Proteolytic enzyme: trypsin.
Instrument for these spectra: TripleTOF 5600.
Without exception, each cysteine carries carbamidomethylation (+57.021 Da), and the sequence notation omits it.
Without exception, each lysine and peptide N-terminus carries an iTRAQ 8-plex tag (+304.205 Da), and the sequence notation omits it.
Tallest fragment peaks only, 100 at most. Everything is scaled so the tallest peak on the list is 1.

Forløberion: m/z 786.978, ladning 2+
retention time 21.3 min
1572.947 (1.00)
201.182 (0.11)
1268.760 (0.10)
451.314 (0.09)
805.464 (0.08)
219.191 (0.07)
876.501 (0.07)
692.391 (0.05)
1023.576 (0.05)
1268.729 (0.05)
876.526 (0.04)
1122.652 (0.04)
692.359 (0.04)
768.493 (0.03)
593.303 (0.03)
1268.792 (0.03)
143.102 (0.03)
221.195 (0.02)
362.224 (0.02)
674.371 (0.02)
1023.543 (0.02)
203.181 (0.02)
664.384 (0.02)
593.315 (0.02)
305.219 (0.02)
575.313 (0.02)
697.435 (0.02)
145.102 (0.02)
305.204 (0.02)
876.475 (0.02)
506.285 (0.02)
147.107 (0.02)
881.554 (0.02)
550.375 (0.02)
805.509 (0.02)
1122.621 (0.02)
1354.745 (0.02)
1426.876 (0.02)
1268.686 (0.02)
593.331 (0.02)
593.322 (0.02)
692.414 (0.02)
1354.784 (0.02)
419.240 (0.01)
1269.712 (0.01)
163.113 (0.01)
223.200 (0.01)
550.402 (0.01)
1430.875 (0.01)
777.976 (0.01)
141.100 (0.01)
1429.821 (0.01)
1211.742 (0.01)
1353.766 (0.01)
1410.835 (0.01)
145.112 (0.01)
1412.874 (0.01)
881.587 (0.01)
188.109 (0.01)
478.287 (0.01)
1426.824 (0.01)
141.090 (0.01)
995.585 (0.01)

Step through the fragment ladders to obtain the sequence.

The precursor, m/z 786.978 with charge state 2+, has neutral mass 1571.941 Da.

The y ladder begins at 19.018 (water plus a proton) and is read from the C-terminus:
y1 451.314: +432.296 = K(+304.21)
y(n) 768.493: +317.179 = an open gap
y(n) 881.587: +113.094 = L/I
y(n) 1211.742: +330.155 = an open gap
From: last y ion; to: whole peptide (MH+); difference: 361.21 = G with the terminal +304.21

In the b series, reading runs from the N-terminus and begins at a proton (1.007):
b(n) 506.285: +505.278 = tentatively N + S, after taking off the terminal +304.21, order unknown
b(n) 593.322: +87.037 = S
b(n) 692.391: +99.069 = V
b(n) 805.464: +113.073 = L/I
b(n) 876.501: +71.037 = A
b(n) 1023.576: +147.075 = F
b(n) 1122.652: +99.076 = V
From the final b ion to the whole peptide (MH+ minus water): 432.29 = K(+304.21)

From b 506.285, y 1211.742 and the neutral mass: 144.07 = tentatively G + S, order unknown

That gives G<gap 144.07>SVLAFVK; these steps do not settle the rest. Any L could be I.

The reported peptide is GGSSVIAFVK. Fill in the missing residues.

The gap of 144.07 is GS, calculated 144.053.
The peptide's calculated mass is 1571.950 Da.

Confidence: high, 99%
Identified fragments: y1 +K 451.314, y4 +AFV 768.493, y5 +I 881.587, y9 1211.742, b3 +GGS 506.285, b4 +S 593.322, b5 +V 692.391, b6 +I 805.464, b7 +A 876.501, b8 +F 1023.576, b9 +V 1122.652, b4-H2O 575.313, b5-H2O 674.371, a3 478.287, a8 995.585, precursor-H2O²⁺ 777.976